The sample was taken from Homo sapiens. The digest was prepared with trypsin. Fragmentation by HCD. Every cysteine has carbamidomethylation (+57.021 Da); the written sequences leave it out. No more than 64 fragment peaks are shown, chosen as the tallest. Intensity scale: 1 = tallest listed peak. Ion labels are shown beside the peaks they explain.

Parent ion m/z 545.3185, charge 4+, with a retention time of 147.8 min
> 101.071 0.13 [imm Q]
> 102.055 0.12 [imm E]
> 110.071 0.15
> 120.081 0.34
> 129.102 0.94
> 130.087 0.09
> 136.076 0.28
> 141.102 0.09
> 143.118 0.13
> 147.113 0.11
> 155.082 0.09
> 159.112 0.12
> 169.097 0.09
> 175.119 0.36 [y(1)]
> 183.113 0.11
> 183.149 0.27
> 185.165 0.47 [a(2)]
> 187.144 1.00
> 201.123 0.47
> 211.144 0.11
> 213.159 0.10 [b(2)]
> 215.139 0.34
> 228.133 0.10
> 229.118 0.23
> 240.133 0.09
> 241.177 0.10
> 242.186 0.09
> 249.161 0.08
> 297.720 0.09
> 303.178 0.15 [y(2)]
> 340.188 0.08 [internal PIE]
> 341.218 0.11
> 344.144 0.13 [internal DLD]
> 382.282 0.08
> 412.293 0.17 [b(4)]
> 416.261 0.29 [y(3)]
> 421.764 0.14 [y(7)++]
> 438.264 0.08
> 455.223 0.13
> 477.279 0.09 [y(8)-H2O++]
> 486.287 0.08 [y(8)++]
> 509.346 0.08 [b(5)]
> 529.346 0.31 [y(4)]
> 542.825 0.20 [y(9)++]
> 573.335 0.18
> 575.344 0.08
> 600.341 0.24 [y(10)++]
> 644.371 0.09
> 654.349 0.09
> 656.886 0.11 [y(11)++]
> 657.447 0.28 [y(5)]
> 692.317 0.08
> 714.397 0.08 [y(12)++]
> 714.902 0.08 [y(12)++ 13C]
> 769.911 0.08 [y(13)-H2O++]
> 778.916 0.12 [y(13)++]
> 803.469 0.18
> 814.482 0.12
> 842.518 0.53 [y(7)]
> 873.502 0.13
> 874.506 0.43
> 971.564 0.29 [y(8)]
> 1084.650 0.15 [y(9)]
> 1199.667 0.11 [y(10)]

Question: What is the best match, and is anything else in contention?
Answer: VIKAPIEDLDLEGQKLLQR
Probability: 0.99

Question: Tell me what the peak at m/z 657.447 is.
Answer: m/z 657.447 is identified as y(5), representing the last 5 residues (KLLQR), charge 1+.

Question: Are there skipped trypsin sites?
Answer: Missed cleavages: 2; C-terminal to K3 and K15.

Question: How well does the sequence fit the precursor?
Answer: m/z (calc) = 545.3178; error = +1.3 ppm.

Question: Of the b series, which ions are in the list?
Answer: b2, b4 and b5.